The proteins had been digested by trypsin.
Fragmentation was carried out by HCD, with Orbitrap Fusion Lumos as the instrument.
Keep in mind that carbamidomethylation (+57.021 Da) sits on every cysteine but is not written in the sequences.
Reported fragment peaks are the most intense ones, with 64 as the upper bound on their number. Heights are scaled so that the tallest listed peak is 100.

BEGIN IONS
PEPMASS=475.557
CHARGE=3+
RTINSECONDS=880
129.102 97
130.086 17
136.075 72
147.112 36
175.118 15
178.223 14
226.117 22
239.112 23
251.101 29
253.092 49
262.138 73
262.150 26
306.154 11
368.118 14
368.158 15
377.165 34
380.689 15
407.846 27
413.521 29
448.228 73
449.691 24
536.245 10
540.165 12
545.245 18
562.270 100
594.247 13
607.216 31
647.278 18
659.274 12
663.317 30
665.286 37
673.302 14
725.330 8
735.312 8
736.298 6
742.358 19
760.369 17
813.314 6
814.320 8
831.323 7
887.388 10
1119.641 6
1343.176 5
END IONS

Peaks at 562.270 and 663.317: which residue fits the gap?
Observed difference: 101.047. Matching residue: threonine (T). Residue mass: 101.048.

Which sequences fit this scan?
APHTEEPTNWSR (near certain)

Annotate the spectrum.
- 175.118: y1+
- 262.150: y2+
- 306.154: b3+
- 368.158: int(HTE)
- 380.689: y6++
- 448.228: y3+
- 536.245: b5+
- 545.245: y4-NH3+
- 562.270: y4+
- 594.247: int(PHTEE)
- 647.278: b6-H2O+
- 663.317: y5+
- 665.286: b6+
- 742.358: y6-H2O+
- 760.369: y6+

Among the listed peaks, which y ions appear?
y1, y2, y3, y4, y5 and y6.